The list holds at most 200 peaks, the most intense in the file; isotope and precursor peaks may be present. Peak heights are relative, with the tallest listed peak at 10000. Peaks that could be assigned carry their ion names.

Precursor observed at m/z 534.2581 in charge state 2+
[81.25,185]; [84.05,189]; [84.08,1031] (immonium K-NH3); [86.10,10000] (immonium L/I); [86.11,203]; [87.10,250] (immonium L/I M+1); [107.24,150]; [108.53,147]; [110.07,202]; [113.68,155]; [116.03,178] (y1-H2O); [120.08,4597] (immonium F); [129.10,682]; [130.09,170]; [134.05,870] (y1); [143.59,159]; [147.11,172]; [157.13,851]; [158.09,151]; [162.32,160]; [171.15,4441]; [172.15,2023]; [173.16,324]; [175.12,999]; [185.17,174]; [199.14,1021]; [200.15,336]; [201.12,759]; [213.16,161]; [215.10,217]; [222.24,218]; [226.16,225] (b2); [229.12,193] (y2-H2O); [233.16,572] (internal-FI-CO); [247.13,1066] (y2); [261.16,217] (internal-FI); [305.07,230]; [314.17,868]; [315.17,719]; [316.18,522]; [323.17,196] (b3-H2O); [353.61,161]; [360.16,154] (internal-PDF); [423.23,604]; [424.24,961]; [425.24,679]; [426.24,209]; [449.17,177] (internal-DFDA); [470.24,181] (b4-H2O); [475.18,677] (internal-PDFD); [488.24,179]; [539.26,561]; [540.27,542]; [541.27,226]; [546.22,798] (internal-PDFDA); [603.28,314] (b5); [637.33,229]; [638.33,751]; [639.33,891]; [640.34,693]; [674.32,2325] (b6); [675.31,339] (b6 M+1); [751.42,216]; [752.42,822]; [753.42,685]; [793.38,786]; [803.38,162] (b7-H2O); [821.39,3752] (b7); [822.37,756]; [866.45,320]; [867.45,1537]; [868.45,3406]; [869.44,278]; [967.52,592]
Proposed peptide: KPDFDAFID (confidence 99%)
Formula: C50H70N10O16; Theoretical neutral mass: 1066.4971 Da; Bonds covered: 5 of 8; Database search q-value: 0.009; Specificity: one end was not made by the enzyme

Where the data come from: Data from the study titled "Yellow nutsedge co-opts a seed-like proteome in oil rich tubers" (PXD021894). Lipid droplet enriched and total cellular fractions were ethanol-precipitated, delipidated, solubilised in 5% SDS with 6 M urea, separated by SDS gel, digested with trypsin in-gel and cleaned on stage-tips; nanoLC-MS/MS on a Q Exactive HF. Experimental condition: organism: Cyperus esculentus var. sativus. Digested with trypsin. Spectra were recorded on Q Exactive HF using HCD fragmentation.